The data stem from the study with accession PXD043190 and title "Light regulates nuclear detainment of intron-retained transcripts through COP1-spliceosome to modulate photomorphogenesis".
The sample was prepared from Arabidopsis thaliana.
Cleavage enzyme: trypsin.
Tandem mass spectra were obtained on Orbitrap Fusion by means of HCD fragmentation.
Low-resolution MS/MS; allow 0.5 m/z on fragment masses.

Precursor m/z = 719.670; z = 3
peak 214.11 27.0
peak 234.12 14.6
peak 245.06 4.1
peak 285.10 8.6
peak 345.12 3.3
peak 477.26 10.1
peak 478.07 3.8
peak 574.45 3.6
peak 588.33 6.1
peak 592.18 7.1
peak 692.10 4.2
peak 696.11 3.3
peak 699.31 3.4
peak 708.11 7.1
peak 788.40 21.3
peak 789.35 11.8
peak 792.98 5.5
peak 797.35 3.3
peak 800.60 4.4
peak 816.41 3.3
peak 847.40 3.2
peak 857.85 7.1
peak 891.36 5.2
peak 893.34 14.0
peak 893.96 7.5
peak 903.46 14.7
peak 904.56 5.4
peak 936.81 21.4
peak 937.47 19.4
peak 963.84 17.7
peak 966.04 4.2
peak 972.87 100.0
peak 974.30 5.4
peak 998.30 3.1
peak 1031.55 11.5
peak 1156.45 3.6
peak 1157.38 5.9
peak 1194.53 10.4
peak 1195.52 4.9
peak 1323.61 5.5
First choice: NVASADEFEYKDPVDGSVSK - 0.99
Modified residues: none
Theoretical neutral mass: 2155.9910 Da
Share of listed intensity explained: 76%
Neutral mass: 2155.988 Da
Order not shown by the fragments: N1-V2, E7-F8, P13-V14, G16-V18, S19-K20
Peaks accounted for:
* 214.11 = b2
* 234.12 = y2
* 285.10 = b3
* 477.26 = y5
* 478.07 = y5 13C
* 592.18 = y6
* 788.40 = y8
* 789.35 = y8 13C
* 800.60 = y14(2+)
* 816.41 = b8-18
* 857.85 = y15(2+)
* 893.34 = y16(2+)
* 903.46 = y9
* 904.56 = y9 13C
* 936.81 = y17(2+)
* 963.84 = y18-17(2+) or y18-18(2+)
* 972.87 = y18(2+)
* 1031.55 = y10
* 1194.53 = y11
* 1195.52 = y11 13C
* 1323.61 = y12